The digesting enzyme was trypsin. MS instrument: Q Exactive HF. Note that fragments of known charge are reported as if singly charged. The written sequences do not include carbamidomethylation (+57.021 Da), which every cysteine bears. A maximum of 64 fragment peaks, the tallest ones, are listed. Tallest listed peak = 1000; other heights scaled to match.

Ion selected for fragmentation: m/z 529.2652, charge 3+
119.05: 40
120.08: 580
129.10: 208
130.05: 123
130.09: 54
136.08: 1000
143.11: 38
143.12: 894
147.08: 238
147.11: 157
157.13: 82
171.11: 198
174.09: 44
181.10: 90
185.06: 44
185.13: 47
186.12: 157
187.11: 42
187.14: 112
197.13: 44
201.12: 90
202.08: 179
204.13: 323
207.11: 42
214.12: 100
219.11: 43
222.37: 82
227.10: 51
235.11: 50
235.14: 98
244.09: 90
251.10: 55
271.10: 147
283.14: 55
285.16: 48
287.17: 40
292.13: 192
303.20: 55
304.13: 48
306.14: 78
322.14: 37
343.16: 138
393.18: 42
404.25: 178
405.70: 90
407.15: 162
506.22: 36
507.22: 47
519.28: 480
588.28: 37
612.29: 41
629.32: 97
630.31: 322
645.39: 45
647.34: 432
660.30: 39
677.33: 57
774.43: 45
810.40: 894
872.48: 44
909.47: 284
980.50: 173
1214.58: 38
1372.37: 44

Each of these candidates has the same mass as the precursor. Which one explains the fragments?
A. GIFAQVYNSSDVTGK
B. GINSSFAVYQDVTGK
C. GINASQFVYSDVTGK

Answer B: GINSSFAVYQDVTGK.

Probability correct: 99%
Peak labels: y1+ 147.11 | y2+ 204.13 | y4+ 404.25 | y5+ 519.28 | y6+ 647.34 | y7+ 810.40 | y7++ 405.70 | y8+ 909.47 | y9+ 980.50 | b2+ 171.11 | b3+ 285.16 | b7+ 677.33 | y1-H2O+ 129.10 | y1-NH3+ 130.09 | y2-H2O+ 186.12 | y2-NH3+ 187.11 | y3-H2O+ 287.17 | y6-H2O+ 629.32 | y6-NH3+ 630.31 | b6-H2O+ 588.28 | b7-NH3+ 660.30 | a2+ 143.12 | internal NS-CO 174.09 | internal VT 201.12 | internal NS 202.08 | internal SF-CO 207.11 | internal FA 219.11 | internal SF 235.11 | internal QD 244.09 | internal YQ 292.13 | internal SFA 306.14 | internal QDV 343.16 | internal SSFA 393.18 | internal YQD 407.15 | immonium F 120.08 | immonium Y 136.08